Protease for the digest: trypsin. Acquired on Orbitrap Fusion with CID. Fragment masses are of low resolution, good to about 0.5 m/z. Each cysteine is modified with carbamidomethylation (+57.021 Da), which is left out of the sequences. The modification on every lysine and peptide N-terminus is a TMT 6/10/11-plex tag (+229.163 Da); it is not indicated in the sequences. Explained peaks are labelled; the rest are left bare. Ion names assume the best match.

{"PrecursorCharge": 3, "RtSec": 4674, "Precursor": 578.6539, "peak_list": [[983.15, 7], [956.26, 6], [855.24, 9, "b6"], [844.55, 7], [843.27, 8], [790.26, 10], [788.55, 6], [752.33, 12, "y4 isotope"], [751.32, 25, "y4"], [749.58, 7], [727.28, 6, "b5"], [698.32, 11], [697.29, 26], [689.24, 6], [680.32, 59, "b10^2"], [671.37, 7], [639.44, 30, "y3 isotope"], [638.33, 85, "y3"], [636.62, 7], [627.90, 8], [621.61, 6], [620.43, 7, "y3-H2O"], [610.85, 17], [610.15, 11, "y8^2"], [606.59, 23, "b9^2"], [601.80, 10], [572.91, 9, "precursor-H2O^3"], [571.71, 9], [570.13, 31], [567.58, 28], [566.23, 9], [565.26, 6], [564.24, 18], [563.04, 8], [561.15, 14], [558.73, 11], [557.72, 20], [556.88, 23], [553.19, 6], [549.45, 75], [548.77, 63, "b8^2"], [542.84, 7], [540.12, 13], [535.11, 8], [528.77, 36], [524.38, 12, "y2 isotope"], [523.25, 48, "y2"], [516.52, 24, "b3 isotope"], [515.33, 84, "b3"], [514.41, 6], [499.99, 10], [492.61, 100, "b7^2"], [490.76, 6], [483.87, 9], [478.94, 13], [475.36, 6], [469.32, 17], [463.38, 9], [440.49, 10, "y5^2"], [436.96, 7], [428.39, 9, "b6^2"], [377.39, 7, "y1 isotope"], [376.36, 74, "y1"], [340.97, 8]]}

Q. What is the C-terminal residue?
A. K, that is, lysine.

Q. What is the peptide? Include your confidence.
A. DAVPDQQLDFK, 99%

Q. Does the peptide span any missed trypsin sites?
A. The peptide contains none.

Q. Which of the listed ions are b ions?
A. b3, b5, b6, b7, b8, b9 and b10.

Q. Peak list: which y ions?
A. y1, y2, y3, y4, y5 and y8.